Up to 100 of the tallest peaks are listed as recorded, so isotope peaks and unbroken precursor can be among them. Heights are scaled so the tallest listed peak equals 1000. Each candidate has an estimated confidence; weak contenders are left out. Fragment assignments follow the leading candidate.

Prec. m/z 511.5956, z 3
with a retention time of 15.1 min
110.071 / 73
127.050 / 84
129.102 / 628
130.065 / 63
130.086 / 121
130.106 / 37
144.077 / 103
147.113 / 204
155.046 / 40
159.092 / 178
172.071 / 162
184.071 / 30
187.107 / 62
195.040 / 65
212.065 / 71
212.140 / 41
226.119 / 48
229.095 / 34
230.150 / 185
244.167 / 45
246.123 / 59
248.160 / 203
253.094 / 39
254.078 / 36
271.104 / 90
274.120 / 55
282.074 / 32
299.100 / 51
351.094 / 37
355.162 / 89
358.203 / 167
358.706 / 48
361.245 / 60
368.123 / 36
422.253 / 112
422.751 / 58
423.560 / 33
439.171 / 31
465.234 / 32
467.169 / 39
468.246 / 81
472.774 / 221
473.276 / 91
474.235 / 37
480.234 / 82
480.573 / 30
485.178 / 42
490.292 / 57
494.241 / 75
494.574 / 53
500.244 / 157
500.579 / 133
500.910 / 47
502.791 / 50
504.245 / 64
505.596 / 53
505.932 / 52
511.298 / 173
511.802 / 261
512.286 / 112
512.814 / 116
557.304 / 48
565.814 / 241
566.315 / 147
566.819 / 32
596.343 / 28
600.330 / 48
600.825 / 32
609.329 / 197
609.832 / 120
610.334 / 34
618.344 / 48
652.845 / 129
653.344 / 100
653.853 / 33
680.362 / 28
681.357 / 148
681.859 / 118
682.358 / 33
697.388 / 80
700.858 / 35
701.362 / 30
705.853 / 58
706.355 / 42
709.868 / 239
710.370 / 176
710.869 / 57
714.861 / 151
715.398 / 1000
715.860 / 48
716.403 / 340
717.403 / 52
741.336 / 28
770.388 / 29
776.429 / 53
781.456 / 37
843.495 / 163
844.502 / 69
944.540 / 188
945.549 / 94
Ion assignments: 147.113: y1 +K, 248.160: y2 +T, 361.245: y3 +I, 490.292: y4 +E, 618.344: y5 +Q, 715.398: y6 +P, 358.203: y6(2+), 843.495: y7 +K, 422.253: y7(2+), 944.540: y8 +T, 472.774: y8(2+), 565.814: y9(2+) +W, 609.329: y10(2+) +S, 652.845: y11(2+) +S, 681.357: y12(2+) +G, 709.868: y13(2+) +G, 172.071: b2 +NG, 229.095: b3 +G, 129.102: y1-H2O, 130.086: y1-NH3, 230.150: y2-H2O, 600.330: y5-H2O, 697.388: y6-H2O, 557.304: y9-NH3(2+), 700.858: y13-H2O(2+), 155.046: b2-NH3, 212.065: b3-NH3, 299.100: b4-NH3, 144.077: a2, 505.596: p-H2O(3+), 226.119: int. PQ, 246.123: int. SW-CO, 274.120: int. SW, 355.162: int. PQE, 468.246: int. PQEI, 159.092: imm. W, 130.106: y1-H2O+i, 358.706: y6(2+)+i, 422.751: y7(2+)+i, 473.276: y8(2+)+i, 505.932: p-H2O(3+)+i, 566.315: y9(2+)+i, 566.819: y9(2+)+2i, 609.832: y10(2+)+i, 610.334: y10(2+)+2i, 653.344: y11(2+)+i, 681.859: y12(2+)+i, 682.358: y12(2+)+2i, 701.362: y13-H2O(2+)+i, 710.370: y13(2+)+i, 710.869: y13(2+)+2i, 716.403: y6+i, 717.403: y6+2i, 844.502: y7+i, 945.549: y8+i
Putative peptide: NGGSSWTKPQEITK
Confidence: 99%
Modified residues: none | Precursor error: +1.2 ppm | Share of listed intensity explained: 72% | Bond coverage: 13 of 13 | Protein: exo-alpha-sialidase (Amuc_0625, B2UPI5) | Species: Akkermansia muciniphila

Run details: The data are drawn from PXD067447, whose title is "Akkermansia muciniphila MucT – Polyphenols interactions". Source species: Akkermansia muciniphila ATCC BAA-835. Cell pellets lysed by sonication in Tris buffer, proteins reduced, alkylated and trypsin digested; peptides analysed by nanoLC-MS/MS on an nLC1000 with an Orbitrap Exploris 480. Digested with trypsin. Which instrument and fragmentation? Orbitrap Exploris 480 and HCD.